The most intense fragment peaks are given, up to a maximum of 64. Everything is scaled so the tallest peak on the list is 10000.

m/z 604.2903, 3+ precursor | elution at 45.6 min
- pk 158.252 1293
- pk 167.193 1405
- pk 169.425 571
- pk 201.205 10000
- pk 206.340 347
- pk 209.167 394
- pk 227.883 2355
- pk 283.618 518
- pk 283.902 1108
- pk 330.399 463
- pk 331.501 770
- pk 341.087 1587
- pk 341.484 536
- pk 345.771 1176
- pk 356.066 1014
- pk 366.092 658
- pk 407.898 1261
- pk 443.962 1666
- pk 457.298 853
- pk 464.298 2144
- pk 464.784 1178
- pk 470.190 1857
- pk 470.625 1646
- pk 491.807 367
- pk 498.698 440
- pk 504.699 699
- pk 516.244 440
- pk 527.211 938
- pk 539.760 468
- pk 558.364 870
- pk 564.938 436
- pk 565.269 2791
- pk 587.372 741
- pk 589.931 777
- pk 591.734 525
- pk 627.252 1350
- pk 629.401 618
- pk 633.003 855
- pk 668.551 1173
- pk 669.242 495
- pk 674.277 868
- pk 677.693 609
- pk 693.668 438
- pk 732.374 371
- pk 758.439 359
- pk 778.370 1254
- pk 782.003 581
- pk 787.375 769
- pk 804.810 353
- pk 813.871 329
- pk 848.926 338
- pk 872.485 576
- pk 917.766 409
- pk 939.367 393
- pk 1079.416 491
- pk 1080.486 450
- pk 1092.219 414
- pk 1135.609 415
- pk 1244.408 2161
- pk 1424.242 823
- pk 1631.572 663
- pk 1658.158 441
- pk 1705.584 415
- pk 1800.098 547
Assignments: nothing assigned
ID: no confident match
Neutral mass: 1809.849 Da

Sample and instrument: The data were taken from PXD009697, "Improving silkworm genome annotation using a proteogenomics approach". Source organism: Bombyx mori. The digesting enzyme was trypsin. The mass spectrometer was LTQ Orbitrap.